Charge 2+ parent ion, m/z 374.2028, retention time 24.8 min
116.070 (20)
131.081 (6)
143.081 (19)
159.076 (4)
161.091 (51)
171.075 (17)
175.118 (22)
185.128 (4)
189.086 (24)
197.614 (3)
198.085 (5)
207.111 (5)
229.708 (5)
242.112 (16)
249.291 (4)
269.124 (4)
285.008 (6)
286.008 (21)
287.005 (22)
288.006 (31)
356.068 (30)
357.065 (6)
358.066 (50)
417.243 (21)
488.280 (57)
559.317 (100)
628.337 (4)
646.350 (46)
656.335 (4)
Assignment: TSAALER
Conf.: 99%
Formula: C30H54N10O12
Theoretical neutral mass: 746.3923 Da
Precursor mass error: -1.6 ppm
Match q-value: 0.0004
Protein match: Acetyl-coenzyme A carboxylase carboxyl transferase subunit beta (accD, Q9KTA3)
Protein positions: 182-188
Order not fixed by the main ion series: L5-E6
Peak identities:
116.070 (20) (none)
131.081 (6) (int(SA-CO))
143.081 (19) (int(AA))
159.076 (4) (int(SA))
161.091 (51) (a2)
171.075 (17) (b2-H2O)
175.118 (22) (y1)
185.128 (4) (int(AL))
189.086 (24) (b2)
197.614 (3) (none)
198.085 (5) (none)
207.111 (5) (none)
229.708 (5) (none)
242.112 (16) (b3-H2O)
249.291 (4) (none)
269.124 (4) (none)
285.008 (6) (none)
286.008 (21) (none)
287.005 (22) (none)
288.006 (31) (none)
356.068 (30) (none)
357.065 (6) (none)
358.066 (50) (none)
417.243 (21) (y3)
488.280 (57) (y4)
559.317 (100) (y5)
628.337 (4) (y6-H2O)
646.350 (46) (y6)
656.335 (4) (none)

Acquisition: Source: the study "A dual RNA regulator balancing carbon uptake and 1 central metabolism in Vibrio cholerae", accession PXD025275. Material from Vibrio cholerae O1 biovar El Tor str. N16961 was analysed. Sample details: material: cell lysate immunoprecipitate; genotype: wild type with SPA-tagged vcdP over-expression plasmid; treatment: anti-FLAG pull-down; medium: LB; time: mid-log phase. enzyme=trypsin. MS2 spectra: HCD, acquired on Q Exactive Plus.